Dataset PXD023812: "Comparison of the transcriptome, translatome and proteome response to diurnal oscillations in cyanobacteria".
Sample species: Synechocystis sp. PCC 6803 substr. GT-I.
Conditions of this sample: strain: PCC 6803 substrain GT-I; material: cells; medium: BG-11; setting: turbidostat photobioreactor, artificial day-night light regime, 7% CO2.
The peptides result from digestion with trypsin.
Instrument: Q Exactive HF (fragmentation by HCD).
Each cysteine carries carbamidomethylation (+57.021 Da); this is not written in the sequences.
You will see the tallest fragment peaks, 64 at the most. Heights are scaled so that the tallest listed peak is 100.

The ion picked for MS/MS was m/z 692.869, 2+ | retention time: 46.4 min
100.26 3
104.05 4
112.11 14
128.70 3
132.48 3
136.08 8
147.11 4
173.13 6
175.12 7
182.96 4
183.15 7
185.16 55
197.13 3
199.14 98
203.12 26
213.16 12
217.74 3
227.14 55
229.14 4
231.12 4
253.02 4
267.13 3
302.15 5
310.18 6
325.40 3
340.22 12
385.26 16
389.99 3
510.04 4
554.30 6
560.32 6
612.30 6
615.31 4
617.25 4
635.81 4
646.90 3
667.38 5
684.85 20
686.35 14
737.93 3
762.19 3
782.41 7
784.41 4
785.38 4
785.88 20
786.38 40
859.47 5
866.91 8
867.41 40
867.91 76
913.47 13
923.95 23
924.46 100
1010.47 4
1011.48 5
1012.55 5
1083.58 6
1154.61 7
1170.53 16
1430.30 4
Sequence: MVAAVNLADDPLR
Confidence: 90%
Competing matches: n/a
Chemical formula: C59H101N17O19S | Share of listed intensity explained: 14% | Backbone bonds with an ion: 8 of 12 | Organism: Synechocystis sp. | Measured neutral mass: 1383.723 Da
Marked peaks: 175.12: y1, 385.26: y3, 615.31: y5, 686.35: y6, 913.47: y8, 1012.55: y9, 1083.58: y10, 1154.61: y11, 231.12: b2, 302.15: b3, 782.41: y7-NH3, 203.12: a2, 104.05: imm M